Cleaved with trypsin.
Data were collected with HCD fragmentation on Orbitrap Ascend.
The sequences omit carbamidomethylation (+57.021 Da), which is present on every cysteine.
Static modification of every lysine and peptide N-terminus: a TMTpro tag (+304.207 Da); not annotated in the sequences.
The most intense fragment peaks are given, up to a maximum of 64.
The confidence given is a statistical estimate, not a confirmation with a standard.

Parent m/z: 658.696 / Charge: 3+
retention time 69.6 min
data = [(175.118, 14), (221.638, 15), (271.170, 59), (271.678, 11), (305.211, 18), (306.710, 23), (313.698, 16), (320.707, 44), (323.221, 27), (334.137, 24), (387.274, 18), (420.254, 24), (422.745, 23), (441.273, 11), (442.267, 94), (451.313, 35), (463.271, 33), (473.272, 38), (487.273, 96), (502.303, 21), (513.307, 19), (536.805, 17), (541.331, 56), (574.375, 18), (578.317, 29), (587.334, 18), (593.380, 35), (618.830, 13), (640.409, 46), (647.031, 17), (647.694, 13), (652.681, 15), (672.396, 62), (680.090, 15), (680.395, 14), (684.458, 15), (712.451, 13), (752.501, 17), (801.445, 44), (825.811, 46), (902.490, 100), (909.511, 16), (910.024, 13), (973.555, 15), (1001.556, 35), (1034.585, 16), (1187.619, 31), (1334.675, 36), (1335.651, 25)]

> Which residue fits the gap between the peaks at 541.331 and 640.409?
The observed gap, 99.078, agrees with the residue mass of valine (V), 99.068.

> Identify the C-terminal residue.
Arginine, symbol R.

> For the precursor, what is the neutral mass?
1973.066 Da, from (m/z − 1.00728) × 3.

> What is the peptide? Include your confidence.
HVVFGEVTEGLDVLR (0.99)

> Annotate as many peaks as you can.
y1 (175.118), y3 (387.274), y4 (502.303), y6 (672.396), y7 (801.445), y8 (902.490), y9 (1001.556), y11 (1187.619), y12 (1334.675), b1 (442.267), b1 2+ (221.638), b2 (541.331), b2 2+ (271.170), b3 (640.409), b3 2+ (320.707), b5 2+ (422.745), b6 (973.555), b6 2+ (487.273), b7 2+ (536.805), b8 2+ (587.334), b8-H2O 2+ (578.317), internal FGE (334.137), whole tag (305.211)

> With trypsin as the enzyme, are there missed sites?
Missed sites: 0.

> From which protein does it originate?
Peptidyl-prolyl cis-trans isomerase E (PPIE, Q9UNP9, Homo sapiens), residues 262 to 276.

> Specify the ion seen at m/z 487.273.
The ion b6 2+ gives the peak at m/z 487.273; it corresponds to the first 6 residues (HVVFGE), charge 2+.

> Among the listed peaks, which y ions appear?
y1, y3, y4, y6, y7, y8, y9, y11 and y12.